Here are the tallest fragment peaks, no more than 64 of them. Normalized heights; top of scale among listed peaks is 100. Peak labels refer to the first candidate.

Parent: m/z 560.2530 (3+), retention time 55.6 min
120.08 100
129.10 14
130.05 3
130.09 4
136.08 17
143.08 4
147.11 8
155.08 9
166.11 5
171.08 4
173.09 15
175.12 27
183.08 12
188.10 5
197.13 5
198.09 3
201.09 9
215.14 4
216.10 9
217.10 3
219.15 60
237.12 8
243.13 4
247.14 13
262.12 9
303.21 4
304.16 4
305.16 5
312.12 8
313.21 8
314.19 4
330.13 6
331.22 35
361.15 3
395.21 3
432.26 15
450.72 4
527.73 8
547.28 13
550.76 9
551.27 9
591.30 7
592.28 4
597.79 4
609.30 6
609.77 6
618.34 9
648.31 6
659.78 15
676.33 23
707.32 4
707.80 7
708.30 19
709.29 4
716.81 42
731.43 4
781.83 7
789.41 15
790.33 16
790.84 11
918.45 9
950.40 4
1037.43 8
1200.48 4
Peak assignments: y1 +R (175.12), y2 +R (331.22), y2²⁺ (166.11), y4 +YD (609.30), y4²⁺ (305.16), y8²⁺ (527.73), y10²⁺ +TY (659.78), y11²⁺ +N (716.81), b2 +VF (247.14), y2-H2O (313.21), y2-NH3 (314.19), y4-H2O (591.30), y4-NH3 (592.28), y5-NH3 (707.32), y7-NH3 (950.40), y8-NH3 (1037.43), y9-NH3 (1200.48), y11-H2O²⁺ (707.80), y11-NH3²⁺ (708.30), y12-NH3²⁺ (781.83), a2 (219.15), internal NT-CO (188.10), internal NT-H2O (198.09), internal NT (216.10), internal FN (262.12), imm(F) (120.08), imm(Y) (136.08)
Peptide: VFNTYSNEDYDRR, 99%
Formula: C72H103N21O26
Calculated monoisotopic mass: 1677.7383 Da
Precursor mass error: -0.7 ppm
Protein: Neurabin-1 (Ppp1r9a, H3BJD6)
Position in protein: 467-479
Protein's organism: Mus musculus
Order not fixed by the main ion series: V1-F2, T4-Y5, S6-D9, Y10-D11

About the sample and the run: The sample derives from Mus musculus. Recorded for this sample: material: whole brain lysate immunoprecipitate; treatment: anti-Gαo IP, GTPγS; dose: 100 µM nucleotide; extract: gel plug in-gel tryptic digest. Digestion enzyme: trypsin. Setup: Q Exactive Plus, HCD.